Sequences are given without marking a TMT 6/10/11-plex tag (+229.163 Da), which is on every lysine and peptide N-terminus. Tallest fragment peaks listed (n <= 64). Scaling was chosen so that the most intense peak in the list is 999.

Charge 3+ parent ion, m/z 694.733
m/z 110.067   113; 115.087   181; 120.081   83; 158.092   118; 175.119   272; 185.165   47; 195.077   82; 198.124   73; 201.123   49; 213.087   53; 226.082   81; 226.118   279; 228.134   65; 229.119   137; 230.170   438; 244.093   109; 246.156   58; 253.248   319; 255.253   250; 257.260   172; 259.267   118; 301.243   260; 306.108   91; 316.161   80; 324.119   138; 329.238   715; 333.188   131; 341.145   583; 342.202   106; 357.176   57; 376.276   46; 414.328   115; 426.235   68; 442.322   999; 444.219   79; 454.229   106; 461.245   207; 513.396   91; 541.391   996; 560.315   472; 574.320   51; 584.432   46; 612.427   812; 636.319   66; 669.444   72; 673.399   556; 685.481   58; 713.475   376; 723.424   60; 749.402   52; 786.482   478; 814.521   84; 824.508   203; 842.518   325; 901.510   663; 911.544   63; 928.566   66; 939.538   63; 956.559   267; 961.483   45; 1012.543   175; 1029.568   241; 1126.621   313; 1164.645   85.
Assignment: VIVATENPQDIIVQSAR
Probability: 99%
Other possibilities: none close
Molecular formula: C88[13C]4H157N24[15N]O29
Monoisotopic mass: 2081.1684 Da
Explained intensity: 84%
Backbone bonds with an ion: 16 of 16
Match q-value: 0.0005
Observed mass: 2081.177 Da
Order not shown by the fragments: none
Peaks accounted for:
| m/z | ion |
|---|---|
| 158.09 | y1-NH3 |
| 175.12 | y1 |
| 198.12 | int. PQ-CO |
| 201.12 | int. DI-CO |
| 226.08 | int. EN-H2O |
| 226.12 | int. PQ |
| 228.13 | int. VQ |
| 229.12 | int. DI |
| 230.17 | whole tag |
| 244.09 | int. EN |
| 246.16 | y2 |
| 301.24 | a1 |
| 316.16 | y3-NH3 |
| 329.24 | b1 |
| 333.19 | y3 |
| 341.15 | int. ENP |
| 342.20 | int. DII |
| 357.18 | int. QDI |
| 414.33 | a2 |
| 442.32 | b2 |
| 444.22 | y4-NH3 |
| 454.23 | int. PQDI |
| 461.25 | y4 |
| 513.40 | a3 |
| 541.39 | b3 |
| 560.32 | y5 |
| 584.43 | a4 |
| 612.43 | b4 |
| 673.40 | y6 |
| 685.48 | a5 |
| 713.48 | b5 |
| 786.48 | y7 |
| 814.52 | a6 |
| 824.51 | b6-H2O |
| 842.52 | b6 |
| 901.51 | y8 |
| 928.57 | a7 |
| 939.54 | b7-NH3 |
| 956.56 | b7 |
| 1012.54 | y9-NH3 |
| 1029.57 | y9 |
| 1126.62 | y10 |
| 1164.65 | b9-NH3 |

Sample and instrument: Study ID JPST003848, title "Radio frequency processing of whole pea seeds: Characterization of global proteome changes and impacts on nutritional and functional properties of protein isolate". Sample from Lathyrus oleraceus subsp. oleraceus. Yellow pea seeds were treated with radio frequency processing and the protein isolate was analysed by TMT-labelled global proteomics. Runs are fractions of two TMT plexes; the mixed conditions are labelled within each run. Recorded for this sample: material: seed protein isolate. Digestion protease: trypsin. Analysis was carried out on Q Exactive.